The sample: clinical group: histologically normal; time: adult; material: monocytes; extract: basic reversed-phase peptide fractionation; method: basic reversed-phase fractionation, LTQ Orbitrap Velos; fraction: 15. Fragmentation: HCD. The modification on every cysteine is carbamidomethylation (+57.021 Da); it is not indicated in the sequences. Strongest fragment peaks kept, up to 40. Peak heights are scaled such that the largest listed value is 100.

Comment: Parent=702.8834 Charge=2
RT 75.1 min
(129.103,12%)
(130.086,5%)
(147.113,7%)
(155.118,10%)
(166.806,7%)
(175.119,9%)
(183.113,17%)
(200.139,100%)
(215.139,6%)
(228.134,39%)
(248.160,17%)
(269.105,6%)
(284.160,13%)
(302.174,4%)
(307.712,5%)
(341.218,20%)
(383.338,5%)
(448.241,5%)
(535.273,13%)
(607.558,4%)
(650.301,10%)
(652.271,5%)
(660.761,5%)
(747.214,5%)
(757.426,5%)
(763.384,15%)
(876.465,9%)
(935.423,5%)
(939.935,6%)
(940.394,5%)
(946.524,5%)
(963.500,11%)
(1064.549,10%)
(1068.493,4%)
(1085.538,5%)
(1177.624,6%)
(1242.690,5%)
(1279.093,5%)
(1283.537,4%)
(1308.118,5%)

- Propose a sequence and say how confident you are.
  NLLTSILDSAETK
How sure: 0.99

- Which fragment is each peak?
  y1 +K 147.11 | y2 +T 248.16 | y4 +AE 448.24 | y5 +S 535.27 | y6 +D 650.30 | y7 +L 763.38 | y8 +I 876.47 | y9 +S 963.50 | y10 +T 1064.55 | y11 +L 1177.62 | b2 +NL 228.13 | b3 +L 341.22 | y1-18 129.10 | y1-17 130.09 | a2 200.14 | int. LT 215.14 | int. LTS-18 284.16 | int. LTS 302.17

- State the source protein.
  Kynureninase (KYNU, Q16719), residues 452 to 464.

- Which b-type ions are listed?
  b2 and b3.

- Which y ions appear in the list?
  y1, y2, y4, y5, y6, y7, y8, y9, y10 and y11.